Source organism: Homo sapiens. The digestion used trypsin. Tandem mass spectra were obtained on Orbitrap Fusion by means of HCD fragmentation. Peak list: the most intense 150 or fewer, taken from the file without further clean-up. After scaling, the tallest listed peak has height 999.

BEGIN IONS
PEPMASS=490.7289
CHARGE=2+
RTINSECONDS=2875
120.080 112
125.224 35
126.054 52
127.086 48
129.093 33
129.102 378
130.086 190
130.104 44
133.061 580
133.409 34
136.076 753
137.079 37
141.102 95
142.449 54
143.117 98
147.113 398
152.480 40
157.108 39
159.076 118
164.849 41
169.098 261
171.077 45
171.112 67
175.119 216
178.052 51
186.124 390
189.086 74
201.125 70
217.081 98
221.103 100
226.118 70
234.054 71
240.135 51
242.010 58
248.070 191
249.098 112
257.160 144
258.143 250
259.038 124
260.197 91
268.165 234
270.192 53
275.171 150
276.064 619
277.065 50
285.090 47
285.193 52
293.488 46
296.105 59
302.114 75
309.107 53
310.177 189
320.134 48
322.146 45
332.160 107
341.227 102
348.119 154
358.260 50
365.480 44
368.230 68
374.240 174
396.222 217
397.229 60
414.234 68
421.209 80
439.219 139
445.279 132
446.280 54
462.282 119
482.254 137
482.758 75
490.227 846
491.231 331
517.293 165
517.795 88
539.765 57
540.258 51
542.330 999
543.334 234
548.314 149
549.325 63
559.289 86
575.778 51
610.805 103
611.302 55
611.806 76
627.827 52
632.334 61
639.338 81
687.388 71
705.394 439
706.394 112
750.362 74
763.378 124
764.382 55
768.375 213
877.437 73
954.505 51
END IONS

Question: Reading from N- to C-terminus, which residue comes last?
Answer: Lysine, i.e. K.

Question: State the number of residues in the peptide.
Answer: Its length is 8 residues.

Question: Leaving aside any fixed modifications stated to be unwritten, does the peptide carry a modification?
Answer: Yes, the peptide bears carbamidomethylation on C2.

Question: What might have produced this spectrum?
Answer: DC[+57.0215]YPAVQK
Confidence: near certain
Other possibilities: none

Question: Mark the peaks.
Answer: 147.113 = y1 | 275.171 = y2 | 374.240 = y3 | 445.279 = y4 | 542.330 = y5 | 705.394 = y6 | 276.064 = b2 | 129.102 = y1-H2O | 130.086 = y1-NH3 | 257.160 = y2-H2O | 258.143 = y2-NH3 | 248.070 = a2 | 268.165 = PAV internal | 332.160 = YPA internal | 396.222 = PAVQ internal | 136.076 = Y immonium | 130.104 = y1-H2O isotope | 137.079 = Y immonium isotope | 277.065 = b2 isotope | 397.229 = PAVQ internal isotope | 446.280 = y4 isotope | 543.334 = y5 isotope | 706.394 = y6 isotope

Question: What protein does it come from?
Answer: Importin subunit beta-1 (KPNB1, Q14974), residues 542 to 549.

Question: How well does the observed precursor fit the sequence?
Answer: -0.1 ppm, based on a calculated m/z of 490.7289.